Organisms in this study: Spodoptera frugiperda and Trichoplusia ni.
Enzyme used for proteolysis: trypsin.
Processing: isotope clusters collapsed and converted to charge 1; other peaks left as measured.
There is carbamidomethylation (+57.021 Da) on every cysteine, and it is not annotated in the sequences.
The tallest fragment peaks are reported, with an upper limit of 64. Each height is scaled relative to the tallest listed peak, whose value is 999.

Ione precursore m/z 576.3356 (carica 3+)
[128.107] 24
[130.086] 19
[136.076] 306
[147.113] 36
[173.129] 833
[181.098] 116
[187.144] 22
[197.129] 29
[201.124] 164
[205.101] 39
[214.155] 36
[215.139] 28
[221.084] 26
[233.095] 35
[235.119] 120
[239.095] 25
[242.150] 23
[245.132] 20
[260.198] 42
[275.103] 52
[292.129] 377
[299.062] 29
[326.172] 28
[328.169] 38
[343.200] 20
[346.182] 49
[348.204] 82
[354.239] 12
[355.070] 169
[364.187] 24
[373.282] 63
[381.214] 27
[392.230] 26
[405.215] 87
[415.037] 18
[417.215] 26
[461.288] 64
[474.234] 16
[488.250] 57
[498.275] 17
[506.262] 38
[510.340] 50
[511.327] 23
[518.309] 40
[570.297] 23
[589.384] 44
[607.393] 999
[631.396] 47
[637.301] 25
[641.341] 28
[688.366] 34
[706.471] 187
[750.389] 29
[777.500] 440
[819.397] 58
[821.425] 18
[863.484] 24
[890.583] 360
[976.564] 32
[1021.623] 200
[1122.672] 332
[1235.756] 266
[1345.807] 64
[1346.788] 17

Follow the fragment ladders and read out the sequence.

The neutral mass is 1725.985 Da for the 3+ precursor at m/z 576.3356.

y series, reading in from the C-terminus, initial value water plus a proton (19.018):
y1 147.113: +128.095 = K
y2 260.198: +113.085 = L/I
y3 373.282: +113.084 = L/I
y4 510.340: +137.058 = H
y5 607.393: +97.053 = P
y7 777.500: +170.107 = tentatively A + V, or G + L/I, order unknown
y8 890.583: +113.083 = L/I
y9 1021.623: +131.040 = M
y10 1122.672: +101.049 = T
y11 1235.756: +113.084 = L/I
Intact peptide (MH+) less the final y ion: 491.24 = a gap, not read here

Starting from a proton (1.007), the b series reads from the N-terminus:
b2 201.124: +200.117 = tentatively L/I + S, or T + V, order unknown
b3 364.187: +163.063 = Y

Across the two ladders, b 364.187 to the complement of y 1235.756: 128.06 = Q

What the steps support is [gap 200.117]YQLTML[gap 170.107]PHLLK; they leave the rest open. L = Leu or Ile.

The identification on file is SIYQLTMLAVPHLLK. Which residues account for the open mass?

Gap 200.117 -> SI (200.116)
Gap 170.107 -> AV (170.106)
Its calculated mass is 1725.985 Da, and the precursor gives 1725.985.

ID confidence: 0.99
Explained peaks: 147.113 [y(1)+], 260.198 [y(2)+], 373.282 [y(3)+], 187.144 [y(3)++], 510.340 [y(4)+], 607.393 [y(5)+], 777.500 [y(7)+], 890.583 [y(8)+], 1021.623 [y(9)+], 1122.672 [y(10)+], 1235.756 [y(11)+], 201.124 [b(2)+], 364.187 [b(3)+], 130.086 [y(1)-NH3+], 1345.807 [y(12)-H2O+], 1346.788 [y(12)-NH3+], 474.234 [b(4)-H2O+], 688.366 [b(6)-H2O+], 173.129 [a(2)+], 197.129 [int VP], 205.101 [int TM-CO], 214.155 [int QL-CO], 215.139 [int LT], 233.095 [int TM], 235.119 [int PH], 242.150 [int QL], 245.132 [int ML], 292.129 [int YQ], 328.169 [int LTM-H2O], 343.200 [int QLT], 346.182 [int LTM], 348.204 [int PHL], 405.215 [int IYQ], 417.215 [int TMLA], 461.288 [int PHLL], 506.262 [int YQLT], 136.076 [Imm-Y]